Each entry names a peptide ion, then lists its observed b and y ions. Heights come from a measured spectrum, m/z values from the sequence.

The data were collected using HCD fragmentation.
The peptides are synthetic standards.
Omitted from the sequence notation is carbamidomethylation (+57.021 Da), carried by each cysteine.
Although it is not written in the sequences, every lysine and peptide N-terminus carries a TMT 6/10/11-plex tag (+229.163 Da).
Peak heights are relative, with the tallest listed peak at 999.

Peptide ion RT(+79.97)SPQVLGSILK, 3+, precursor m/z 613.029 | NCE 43
376.276 : 999 <y1>; 489.360 : 789 <y2>; 440.218 : 509 <b5++>; 746.497 : 390 <y5>; 284.146 : 190 <b2++>; 602.444 : 140 <y3>; 859.581 : 140 <y6>; 689.476 : 120 <y4>; 193.639 : 110 <b1++>; 489.752 : 110 <b6++>
327.662 : 60 <b3++>; 879.429 : 40 <b5>; 958.650 : 30 <y7>; 546.294 : 20 <b7++>; 574.805 : 20 <b8++>; 978.497 : 10 <b6>; 1183.761 : 10 <y9>

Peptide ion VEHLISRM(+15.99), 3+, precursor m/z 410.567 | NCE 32
458.281 : 999 <b2>; 595.340 : 380 <b3>; 298.174 : 230 <b3++>; 522.270 : 190 <y4>; 409.186 : 110 <y3>; 329.239 : 100 <b1>; 635.354 : 70 <y5>; 354.716 : 60 <b4++>; 708.424 : 30 <b4>; 411.258 : 20 <b5++>
166.053 : 10 <y1>; 454.774 : 10 <b6++>

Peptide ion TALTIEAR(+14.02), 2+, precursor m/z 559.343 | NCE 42
189.135 : 999 <y1>; 616.387 : 310 <b4>; 260.172 : 250 <y2>; 515.339 : 170 <b3>; 331.218 : 130 <b1>; 402.255 : 110 <b2>; 858.513 : 100 <b6>; 729.471 : 80 <b5>; 787.467 : 80 <y7>; 716.430 : 60 <y6>
603.346 : 50 <y5>; 502.298 : 40 <y4>

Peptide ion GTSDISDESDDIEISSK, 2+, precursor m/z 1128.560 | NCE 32
590.298 : 999 <b4>; 550.340 : 460 <y3>; 1351.570 : 440 <b11>; 905.441 : 360 <b7>; 663.424 : 280 <y4>; 376.276 : 260 <y1>; 463.308 : 240 <y2>; 703.382 : 200 <b5>; 792.466 : 180 <y5>; 1020.577 : 180 <y7>
1236.543 : 180 <b10>; 1593.697 : 160 <b13>; 1034.484 : 150 <b8>; 790.414 : 110 <b6>; 388.239 : 100 <b2>; 1222.636 : 100 <y9>; 1553.738 : 100 <y12>; 287.192 : 90 <b1>; 1464.654 : 80 <b12>; 475.271 : 70 <b3>
1666.822 : 70 <y13>; 1135.604 : 50 <y8>; 1121.516 : 40 <b9>; 1466.706 : 40 <y11>; 1706.781 : 40 <b14>; 1793.813 : 20 <b15>; 1781.849 : 10 <y14>; 1868.881 : 10 <y15>

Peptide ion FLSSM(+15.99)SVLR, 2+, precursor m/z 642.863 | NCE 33
175.119 : 999 <y1>; 377.239 : 649 <b1>; 490.323 : 380 <b2>; 997.523 : 250 <b7>; 908.487 : 220 <y8>; 898.454 : 210 <b6>; 577.355 : 170 <b3>; 795.403 : 160 <y7>; 474.303 : 150 <y4>; 664.387 : 150 <b4>
387.271 : 140 <y3>; 811.422 : 120 <b5>; 1110.607 : 120 <b8>; 288.203 : 50 <y2>

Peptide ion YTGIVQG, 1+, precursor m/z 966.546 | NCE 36
664.387 : 999 <b4>; 763.455 : 769 <b5>; 551.303 : 370 <b3>; 891.514 : 370 <b6>; 393.234 : 340 <b1>; 494.281 : 240 <b2>; 204.098 : 30 <y2>; 303.166 : 30 <y3>; 574.320 : 30 <y6>

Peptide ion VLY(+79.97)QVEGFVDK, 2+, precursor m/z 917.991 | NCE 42
329.239 : 999 <b1>; 376.276 : 989 <y1>; 442.323 : 509 <b2>; 813.411 : 300 <b4>; 685.352 : 290 <b3>; 491.303 : 260 <y2>; 794.461 : 230 <y5>; 590.371 : 160 <y3>; 923.504 : 120 <y6>; 912.479 : 100 <b5>
737.440 : 80 <y4>; 1041.522 : 80 <b6>; 1022.572 : 70 <y7>; 1098.543 : 50 <b7>; 1150.631 : 30 <y8>; 1245.612 : 30 <b8>; 1459.707 : 20 <b10>; 1506.744 : 20 <y10>; 1393.660 : 10 <y9>

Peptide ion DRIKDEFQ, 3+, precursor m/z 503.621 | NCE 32
147.076 : 999 <y1>; 582.832 : 599 <y7++>; 543.837 : 533 <b5++>; 345.197 : 400 <b1>; 608.359 : 400 <b6++>; 681.893 : 400 <b7++>; 294.145 : 333 <y2>; 251.153 : 266 <b2++>

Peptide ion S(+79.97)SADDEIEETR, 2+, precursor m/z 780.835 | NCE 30
276.167 : 999 <y2>; 776.378 : 579 <y6>; 891.405 : 460 <y7>; 397.169 : 420 <b1>; 785.292 : 390 <b5>; 175.119 : 340 <y1>; 1164.501 : 340 <y10>; 670.265 : 320 <b4>; 405.209 : 290 <y3>; 647.336 : 230 <y5>
914.334 : 230 <b6>; 1285.503 : 180 <b9>; 534.252 : 140 <y4>; 1006.432 : 130 <y8>; 1027.418 : 130 <b7>; 1077.469 : 130 <y9>; 1156.461 : 120 <b8>; 555.238 : 110 <b3>; 484.201 : 40 <b2>

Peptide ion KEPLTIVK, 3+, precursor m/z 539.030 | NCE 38
358.739 : 999 <b2++>; 463.807 : 350 <b4++>; 899.613 : 350 <y6>; 689.476 : 310 <y4>; 514.331 : 300 <b5++>; 588.428 : 210 <y3>; 407.265 : 190 <b3++>; 514.831 : 160 <y7++>; 294.218 : 150 <b1++>; 345.242 : 150 <y4++>
450.310 : 140 <y6++>; 716.471 : 100 <b2>; 587.428 : 80 <b1>; 1028.655 : 80 <y7>; 802.560 : 50 <y5>; 294.718 : 40 <y3++>; 926.608 : 30 <b4>; 1027.655 : 30 <b5>; 376.276 : 10 <y1>

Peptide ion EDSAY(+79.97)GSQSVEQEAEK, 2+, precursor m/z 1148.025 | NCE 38
474.240 : 999 <b2>; 376.276 : 629 <y1>; 576.355 : 430 <y3>; 505.318 : 300 <y2>; 632.309 : 290 <b4>; 359.213 : 270 <b1>; 705.398 : 270 <y4>; 561.272 : 260 <b3>; 833.457 : 250 <y5>; 962.499 : 250 <y6>
875.339 : 210 <b5>; 1420.712 : 120 <y11>; 1061.568 : 100 <y7>; 1462.594 : 90 <b11>; 932.360 : 80 <b6>; 1234.483 : 50 <b9>; 1590.652 : 50 <b12>; 1663.741 : 50 <y12>; 1363.690 : 40 <y10>

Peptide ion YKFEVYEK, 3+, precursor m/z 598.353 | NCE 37
513.805 : 999 <b4++>; 668.382 : 543 <y3>; 376.276 : 434 <y1>; 563.339 : 391 <b5++>; 767.450 : 369 <y4>; 505.318 : 348 <y2>; 709.392 : 282 <b7++>; 896.493 : 239 <y5>; 700.913 : 217 <y7++>; 644.871 : 195 <b6++>
1043.561 : 195 <y6>; 375.749 : 174 <b2++>; 393.234 : 152 <b1>; 449.284 : 152 <b3++>; 1026.602 : 152 <b4>; 1125.671 : 87 <b5>; 1288.734 : 65 <b6>; 750.491 : 43 <b2>; 1417.777 : 22 <b7>